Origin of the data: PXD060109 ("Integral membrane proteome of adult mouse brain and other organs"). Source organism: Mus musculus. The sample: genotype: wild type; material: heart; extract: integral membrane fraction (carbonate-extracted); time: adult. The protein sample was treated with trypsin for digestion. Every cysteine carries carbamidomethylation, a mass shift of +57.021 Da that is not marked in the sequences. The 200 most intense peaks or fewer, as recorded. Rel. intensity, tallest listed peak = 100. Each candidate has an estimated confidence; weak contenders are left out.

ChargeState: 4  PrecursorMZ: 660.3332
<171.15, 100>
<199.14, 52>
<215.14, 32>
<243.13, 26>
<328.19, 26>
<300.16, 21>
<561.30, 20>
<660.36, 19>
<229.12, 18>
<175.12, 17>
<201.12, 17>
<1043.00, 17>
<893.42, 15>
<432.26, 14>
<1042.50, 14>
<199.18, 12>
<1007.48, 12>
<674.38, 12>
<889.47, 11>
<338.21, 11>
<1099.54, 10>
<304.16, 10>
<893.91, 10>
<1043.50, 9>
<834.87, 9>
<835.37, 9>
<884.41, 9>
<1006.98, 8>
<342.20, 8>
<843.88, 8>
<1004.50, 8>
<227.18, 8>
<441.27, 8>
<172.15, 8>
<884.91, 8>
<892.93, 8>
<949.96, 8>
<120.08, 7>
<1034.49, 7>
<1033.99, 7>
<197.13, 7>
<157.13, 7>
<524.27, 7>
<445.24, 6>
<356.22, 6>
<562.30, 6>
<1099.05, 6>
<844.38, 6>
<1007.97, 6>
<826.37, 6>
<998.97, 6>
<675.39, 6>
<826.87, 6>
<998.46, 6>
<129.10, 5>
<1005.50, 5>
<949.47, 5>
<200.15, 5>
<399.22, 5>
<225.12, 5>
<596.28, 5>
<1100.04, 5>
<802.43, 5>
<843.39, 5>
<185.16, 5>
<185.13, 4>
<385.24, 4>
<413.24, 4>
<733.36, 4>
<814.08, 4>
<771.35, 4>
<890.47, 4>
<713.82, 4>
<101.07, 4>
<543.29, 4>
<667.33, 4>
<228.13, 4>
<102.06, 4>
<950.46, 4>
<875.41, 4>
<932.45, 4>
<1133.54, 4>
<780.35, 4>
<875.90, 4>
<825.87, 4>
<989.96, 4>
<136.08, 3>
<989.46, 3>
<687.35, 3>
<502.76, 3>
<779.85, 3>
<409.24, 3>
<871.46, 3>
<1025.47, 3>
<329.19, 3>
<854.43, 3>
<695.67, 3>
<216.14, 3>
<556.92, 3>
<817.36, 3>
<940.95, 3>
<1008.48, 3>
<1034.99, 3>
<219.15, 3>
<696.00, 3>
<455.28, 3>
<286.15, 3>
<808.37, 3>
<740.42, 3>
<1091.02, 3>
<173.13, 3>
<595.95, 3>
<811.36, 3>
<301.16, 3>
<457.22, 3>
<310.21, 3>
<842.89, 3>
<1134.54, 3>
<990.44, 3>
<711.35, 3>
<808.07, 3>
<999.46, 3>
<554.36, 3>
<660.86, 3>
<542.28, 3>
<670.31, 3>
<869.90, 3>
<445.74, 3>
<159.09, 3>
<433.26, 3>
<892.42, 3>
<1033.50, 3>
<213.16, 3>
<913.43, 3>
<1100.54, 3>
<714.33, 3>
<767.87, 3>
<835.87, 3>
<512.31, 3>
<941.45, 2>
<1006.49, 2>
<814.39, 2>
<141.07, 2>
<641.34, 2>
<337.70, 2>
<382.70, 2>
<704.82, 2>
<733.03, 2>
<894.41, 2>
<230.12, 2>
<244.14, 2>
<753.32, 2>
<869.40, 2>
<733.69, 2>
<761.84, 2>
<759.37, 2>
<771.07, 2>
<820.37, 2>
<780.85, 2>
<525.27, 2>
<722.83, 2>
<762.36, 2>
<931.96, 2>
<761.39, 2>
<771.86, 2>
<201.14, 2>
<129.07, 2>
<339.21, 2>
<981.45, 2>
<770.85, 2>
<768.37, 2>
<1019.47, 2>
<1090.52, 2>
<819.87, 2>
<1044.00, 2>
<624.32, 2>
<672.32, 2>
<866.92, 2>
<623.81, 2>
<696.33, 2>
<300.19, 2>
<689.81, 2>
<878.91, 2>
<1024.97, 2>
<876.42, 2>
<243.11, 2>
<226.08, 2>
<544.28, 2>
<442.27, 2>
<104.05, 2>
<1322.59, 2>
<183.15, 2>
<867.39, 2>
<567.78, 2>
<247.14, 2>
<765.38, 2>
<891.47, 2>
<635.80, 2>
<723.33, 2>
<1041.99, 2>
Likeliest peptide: unidentified
Neutral mass: 2637.304 Da